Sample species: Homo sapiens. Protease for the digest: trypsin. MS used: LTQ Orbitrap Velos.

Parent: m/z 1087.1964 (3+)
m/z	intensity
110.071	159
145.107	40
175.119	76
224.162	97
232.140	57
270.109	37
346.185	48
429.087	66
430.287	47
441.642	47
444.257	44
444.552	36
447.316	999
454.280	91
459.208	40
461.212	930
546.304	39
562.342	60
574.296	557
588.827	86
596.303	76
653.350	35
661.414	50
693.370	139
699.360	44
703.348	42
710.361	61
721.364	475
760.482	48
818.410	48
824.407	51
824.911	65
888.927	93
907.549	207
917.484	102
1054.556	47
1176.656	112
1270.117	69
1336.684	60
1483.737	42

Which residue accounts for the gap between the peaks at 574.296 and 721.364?
The distance between the peaks is 147.068, which fits the residue mass of phenylalanine (F), 147.068.

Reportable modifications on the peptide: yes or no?
Yes. On the peptide: an iTRAQ 4-plex tag on the N-terminus, carbamidomethylation on C16 and an iTRAQ 4-plex tag on K24.

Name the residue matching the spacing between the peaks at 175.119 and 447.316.
Observed difference: 272.197. Matching residue: lysine (K) with an iTRAQ 4-plex tag. Residue mass: 272.197.

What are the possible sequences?
- (itraq4)-SNDLFPVHHLDNNEFC(cam)PGDFVVDK(itraq4)R (prob. 0.99)

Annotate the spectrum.
110.071 Imm-H, 175.119 y1, 224.162 y2++, 232.140 b1, 270.109 internal PGD, 346.185 b2, 430.287 y2-NH3, 447.316 y2, 454.280 y6++, 461.212 b3, 546.304 a4, 562.342 y3, 574.296 b4, 588.827 y9++, 596.303 b9++, 661.414 y4, 693.370 a5, 699.360 internal PVHHLD, 703.348 b5-H2O, 710.361 b11++, 721.364 b5, 760.482 y5, 818.410 b6, 824.407 b13++, 824.911 b13++ isotope, 888.927 b14++, 907.549 y6, 917.484 b7, 1054.556 b8, 1176.656 y9, 1270.117 y20++, 1336.684 y10, 1483.737 y11

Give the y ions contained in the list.
y1, y2, y3, y4, y5, y6, y9, y10, y11 and y20.

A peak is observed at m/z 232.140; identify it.
m/z: 232.140 | Ion: b1 | Description: the first residue (S), charge 1+